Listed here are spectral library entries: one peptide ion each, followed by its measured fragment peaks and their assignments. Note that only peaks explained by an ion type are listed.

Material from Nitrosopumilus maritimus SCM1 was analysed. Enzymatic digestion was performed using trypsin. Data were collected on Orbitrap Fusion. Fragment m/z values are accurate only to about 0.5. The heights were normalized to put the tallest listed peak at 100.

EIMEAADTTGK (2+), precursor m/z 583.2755
129.1 = 11 (y1-H2O),
147.1 = 5 (y1),
204.1 = 8 (y2),
215.2 = 100 (a2),
225.1 = 9 (b2-H2O),
243.2 = 34 (b2),
261.1 = 39 (y5++),
305.2 = 9 (y3),
332.2 = 12 (y7++),
356.2 = 21 (b3-H2O),
374.2 = 4 (b3),
406.3 = 18 (y4),
407.3 = 3 (y4 isotope),
462.3 = 8 (y9++),
485.3 = 8 (b4-H2O),
521.3 = 22 (y5),
522.3 = 4 (y5 isotope),
556.3 = 4 (b5-H2O),
592.3 = 39 (y6),
593.3 = 11 (y6 isotope),
663.4 = 83 (y7),
664.4 = 28 (y7 isotope),
774.4 = 17 (y8-H2O),
792.5 = 75 (y8),
793.4 = 26 (y8 isotope),
905.5 = 7 (y9-H2O),
906.4 = 11 (y9-NH3),
923.5 = 78 (y9),
924.5 = 40 (y9 isotope)
Chance of being right: 99%

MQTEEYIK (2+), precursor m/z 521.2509
129.1 = 13 (y1-H2O),
136.1 = 9 (Imm-Y),
147.2 = 24 (y1),
243.2 = 17 (b2-NH3),
260.2 = 41 (b2 or y2),
361.2 = 4 (b3),
423.3 = 16 (y3),
424.3 = 4 (y3 isotope),
446.8 = 15 (y7-H2O++),
512.3 = 9 (p-H2O++),
552.4 = 13 (y4),
681.4 = 16 (y5),
682.4 = 7 (y5 isotope),
782.4 = 100 (y6),
783.4 = 43 (y6 isotope),
892.5 = 10 (y7-H2O),
893.5 = 31 (y7-NH3),
894.4 = 20 (y7-NH3 isotope),
910.5 = 24 (y7),
911.5 = 14 (y7 isotope)
Chance of being right: 99%